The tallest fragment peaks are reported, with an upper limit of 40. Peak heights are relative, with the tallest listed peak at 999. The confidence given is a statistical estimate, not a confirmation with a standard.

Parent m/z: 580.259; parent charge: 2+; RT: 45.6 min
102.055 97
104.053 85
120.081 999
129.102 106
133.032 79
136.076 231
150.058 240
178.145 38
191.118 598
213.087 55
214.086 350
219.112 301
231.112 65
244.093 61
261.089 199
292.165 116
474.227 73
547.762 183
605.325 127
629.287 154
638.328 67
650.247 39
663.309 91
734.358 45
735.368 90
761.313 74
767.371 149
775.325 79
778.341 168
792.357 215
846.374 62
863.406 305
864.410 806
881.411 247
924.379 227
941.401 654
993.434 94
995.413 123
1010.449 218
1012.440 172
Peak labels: y1 +M at 150.058, y5 at 650.247, y6 +K at 778.341, y7 +Y at 941.401, y8 +A at 1012.440, b2 +FA at 219.112, b5 +YKQ at 638.328, b6 +E at 767.371, b7 +N at 881.411, b8 +E at 1010.449, y2-H2O at 261.089, y6-NH3 at 761.313, y7-NH3 at 924.379, y8-NH3 at 995.413, b7-H2O at 863.406, b8-NH3 at 993.434, a2 at 191.118, int(EN) at 244.093, int(YK) at 292.165, immonium E at 102.055, immonium M at 104.053, immonium F at 120.081, immonium Y at 136.076
Match: FAYKQENEM
Estimated probability: 99%
Mods: none | Intensity explained: 68% | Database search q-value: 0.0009 | Residues the ladder does not order: none

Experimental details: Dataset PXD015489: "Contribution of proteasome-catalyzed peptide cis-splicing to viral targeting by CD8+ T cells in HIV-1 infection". Source organism: Homo sapiens. The sample: strain: CD4.221 HLA-C*03:03 transfectant; material: B cell line cells; treatment: HIV-1 NL4-3 infection; extract: HLA class I-bound peptides (W6/32 immunoprecipitation). Protease: none. MS instrument: Orbitrap Fusion Lumos.